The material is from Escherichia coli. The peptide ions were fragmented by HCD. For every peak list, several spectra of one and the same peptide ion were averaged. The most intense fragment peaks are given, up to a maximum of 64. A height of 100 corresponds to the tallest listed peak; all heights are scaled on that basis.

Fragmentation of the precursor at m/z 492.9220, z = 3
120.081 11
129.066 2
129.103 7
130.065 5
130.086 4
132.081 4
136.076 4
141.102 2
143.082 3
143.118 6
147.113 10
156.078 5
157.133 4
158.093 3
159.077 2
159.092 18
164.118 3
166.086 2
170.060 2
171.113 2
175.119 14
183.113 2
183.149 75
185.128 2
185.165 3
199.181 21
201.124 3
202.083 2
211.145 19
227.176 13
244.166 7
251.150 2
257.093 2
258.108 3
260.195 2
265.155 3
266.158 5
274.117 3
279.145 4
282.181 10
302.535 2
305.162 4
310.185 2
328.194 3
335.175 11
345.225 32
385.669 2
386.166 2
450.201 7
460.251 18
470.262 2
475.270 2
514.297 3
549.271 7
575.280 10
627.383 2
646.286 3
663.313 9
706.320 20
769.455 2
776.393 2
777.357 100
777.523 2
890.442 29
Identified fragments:
147.113 → y1 +K
335.175 → y3 +GM
450.201 → y4 +D
549.271 → y5 +V
663.313 → y6 +N
776.393 → y7 +L
890.442 → y8 +N
227.176 → b2 +LL
129.103 → y1-H2O
130.086 → y1-NH3
646.286 → y6-NH3
199.181 → a2
386.166 → int NVDG
159.092 → Imm-W
Matches:
1. LLWSSNLNVDGMK 0.99
Chemical formula: C65H105N17O20S | Share of listed intensity explained: 25% | Bond coverage: 8 of 12 | Protein: D-alanyl-D-alanine carboxypeptidase DacC (dacC, P08506) | Protein positions: 223-235 | Residues whose order the peaks leave open: W3-S5, G11-M12